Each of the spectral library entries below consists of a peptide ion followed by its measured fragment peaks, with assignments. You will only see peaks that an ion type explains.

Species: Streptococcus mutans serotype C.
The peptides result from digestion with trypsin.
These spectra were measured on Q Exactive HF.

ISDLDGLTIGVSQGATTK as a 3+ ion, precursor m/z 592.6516
961.522 ... 216 (y10)
848.447 ... 999 (y9)
815.411 ... 76 (b8)
797.400 ... 242 (b8-H2O)
791.417 ... 264 (y8)
692.355 ... 901 (y7)
674.343 ... 86 (y7-H2O)
605.323 ... 93 (y6)
601.283 ... 178 (b6)
588.297 ... 99 (y6-NH3)
583.271 ... 92 (b6-H2O)
477.267 ... 304 (y5)
349.207 ... 93 (y3)
316.151 ... 161 (b3)
298.140 ... 170 (b3-H2O)
286.140 ... 81 (internal-LDG)
248.159 ... 67 (y2)
201.123 ... 227 (b2)
173.128 ... 263 (a2)
147.113 ... 341 (y1)
130.086 ... 96 (y1-NH3)
129.102 ... 552 (y1-H2O)
Conf.: 99%

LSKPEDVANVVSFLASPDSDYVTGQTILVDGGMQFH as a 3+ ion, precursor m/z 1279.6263
2180.972 ... 237 (y20 13C)
2179.958 ... 101 (y20)
1657.850 ... 286 (b16)
1639.844 ... 71 (b16-H2O)
1602.776 ... 97 (y15)
1570.821 ... 219 (b15)
1503.730 ... 664 (y14)
1499.787 ... 302 (b14)
1486.699 ... 90 (y14-NH3)
1485.720 ... 79 (y14-H2O)
1402.676 ... 390 (y13)
1386.698 ... 215 (b13)
1385.635 ... 77 (y13-NH3)
1328.626 ... 79 (y12-NH3)
1301.639 ... 103 (b25-H2O²⁺)
1239.634 ... 82 (b12)
1221.643 ... 84 (b12-H2O)
1217.592 ... 431 (y11)
1152.607 ... 304 (b11)
1116.547 ... 393 (y10)
1053.546 ... 274 (b10)
1003.464 ... 901 (y9)
954.478 ... 88 (b9)
890.381 ... 576 (y8)
791.315 ... 999 (y7)
769.408 ... 81 (b7)
676.284 ... 832 (y6)
626.275 ... 82 (internal-PEDVAN)
619.264 ... 68 (y5)
578.208 ... 226 (internal-PDSDY)
441.194 ... 103 (internal-PEDV)
431.200 ... 90 (y3)
415.144 ... 418 (internal-PDSD)
414.181 ... 104 (y3-NH3)
342.129 ... 79 (internal-PED)
303.143 ... 344 (y2)
300.118 ... 187 (internal-SPD)
287.136 ... 72 (internal-TGQ)
Conf.: 99%

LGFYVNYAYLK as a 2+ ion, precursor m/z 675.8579
1237.612 ... 106 (y10)
1033.527 ... 174 (y8)
870.472 ... 253 (y7)
771.405 ... 192 (y6)
667.343 ... 94 (parent-NH3²⁺)
657.356 ... 89 (y5)
512.217 ... 41 (internal-NYAY)
494.294 ... 36 (y4)
448.221 ... 48 (internal-VNYA)
423.260 ... 128 (y3)
377.182 ... 84 (internal-YVN)
368.160 ... 42 (internal-GFY)
349.149 ... 77 (internal-NYA)
318.182 ... 111 (b3)
311.138 ... 44 (internal-FY)
283.143 ... 178 (internal-FY-CO)
278.113 ... 77 (internal-NY)
260.197 ... 97 (y2)
171.113 ... 118 (b2)
147.113 ... 146 (y1)
143.118 ... 71 (a2)
136.076 ... 442 (immonium Y)
130.086 ... 126 (y1-NH3)
129.102 ... 262 (y1-H2O)
120.081 ... 999 (immonium F)
Conf.: 99%

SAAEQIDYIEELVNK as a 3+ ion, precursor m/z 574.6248
1122.559 ... 109 (y9)
878.380 ... 143 (b8)
844.475 ... 243 (y7)
731.393 ... 938 (y6)
715.325 ... 237 (b7)
714.368 ... 72 (y6-NH3)
713.383 ... 180 (y6-H2O)
602.350 ... 294 (y5)
600.301 ... 107 (b6)
584.338 ... 81 (y5-H2O)
582.288 ... 84 (b6-H2O)
487.213 ... 265 (b5)
485.260 ... 78 (internal-IEEL)
473.306 ... 272 (y4)
471.244 ... 84 (internal-EELV)
470.191 ... 68 (b5-NH3)
469.199 ... 145 (b5-H2O)
372.176 ... 304 (internal-IEE)
360.223 ... 346 (y3)
359.155 ... 173 (b4)
357.176 ... 132 (internal-QID)
354.164 ... 133 (internal-IEE-H2O)
341.146 ... 86 (b4-H2O)
329.145 ... 210 (internal-AEQ)
279.096 ... 67 (internal-DY)
261.155 ... 723 (y2)
259.092 ... 234 (internal-EE)
258.109 ... 136 (internal-EQ)
251.102 ... 114 (internal-DY-CO)
244.129 ... 157 (y2-NH3)
243.132 ... 146 (internal-IE)
241.082 ... 84 (internal-EE-H2O)
240.098 ... 129 (internal-EQ-H2O)
230.113 ... 183 (b3)
229.118 ... 94 (internal-ID)
215.138 ... 110 (internal-IE-CO)
201.087 ... 178 (internal-AE)
173.092 ... 63 (internal-AE-CO)
159.076 ... 317 (b2)
147.112 ... 164 (y1)
136.075 ... 999 (immonium Y)
131.081 ... 348 (y2²⁺)
130.086 ... 104 (y1-NH3)
129.102 ... 314 (y1-H2O)
Conf.: 99%